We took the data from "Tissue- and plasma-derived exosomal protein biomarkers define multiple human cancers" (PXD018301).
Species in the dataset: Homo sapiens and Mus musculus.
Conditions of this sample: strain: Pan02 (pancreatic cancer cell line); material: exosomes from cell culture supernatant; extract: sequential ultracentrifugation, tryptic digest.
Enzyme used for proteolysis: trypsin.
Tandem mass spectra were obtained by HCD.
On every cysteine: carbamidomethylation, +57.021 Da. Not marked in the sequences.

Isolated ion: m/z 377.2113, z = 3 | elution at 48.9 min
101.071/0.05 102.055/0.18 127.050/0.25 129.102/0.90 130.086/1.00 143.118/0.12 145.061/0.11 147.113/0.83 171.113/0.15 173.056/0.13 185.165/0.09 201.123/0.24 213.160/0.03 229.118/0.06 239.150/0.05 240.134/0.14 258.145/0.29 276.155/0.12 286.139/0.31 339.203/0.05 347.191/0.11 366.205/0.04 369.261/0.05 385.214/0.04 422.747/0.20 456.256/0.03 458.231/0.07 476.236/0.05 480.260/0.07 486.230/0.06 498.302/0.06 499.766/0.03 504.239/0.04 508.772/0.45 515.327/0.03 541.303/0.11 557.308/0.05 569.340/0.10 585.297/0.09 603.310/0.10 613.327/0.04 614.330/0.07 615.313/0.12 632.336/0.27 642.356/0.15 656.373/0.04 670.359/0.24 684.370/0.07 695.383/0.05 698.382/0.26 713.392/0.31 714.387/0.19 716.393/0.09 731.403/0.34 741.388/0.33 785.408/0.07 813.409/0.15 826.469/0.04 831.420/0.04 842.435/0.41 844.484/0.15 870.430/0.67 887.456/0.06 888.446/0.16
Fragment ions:
| m/z | ion |
|---|---|
| 147.11 | y1 |
| 276.16 | y2 |
| 347.19 | y3 |
| 476.24 | y4 |
| 632.34 | y5 |
| 731.40 | y6 |
| 366.21 | y6++ |
| 844.48 | y7 |
| 422.75 | y7++ |
| 480.26 | y8++ |
| 508.77 | y9++ |
| 171.11 | b2 |
| 286.14 | b3 |
| 129.10 | y1-H2O |
| 130.09 | y1-NH3 |
| 614.33 | y5-H2O |
| 615.31 | y5-NH3 |
| 713.39 | y6-H2O |
| 826.47 | y7-H2O |
| 499.77 | y9-H2O++ |
| 143.12 | a2 |
| 258.15 | a3 |
| 145.06 | GD-CO internal |
| 173.06 | GD internal |
| 185.17 | LV-CO internal |
| 201.12 | DL-CO internal |
| 213.16 | LV internal |
| 229.12 | DL internal |
| 369.26 | LVR internal |
| 456.26 | VREA internal |
| 486.23 | REAE internal |
| 498.30 | LVRE internal |
| 102.06 | Imm-E |
Matches: {"LGDLVREAEK": "secure"}
Molecular formula: C48H84N14O17
Calculated monoisotopic mass: 1128.6139 Da
Precursor error: -1.6 ppm
Share of listed intensity explained: 62%
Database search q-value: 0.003
Neutral mass: 1128.612 Da
Peptide ends: one end was not made by the enzyme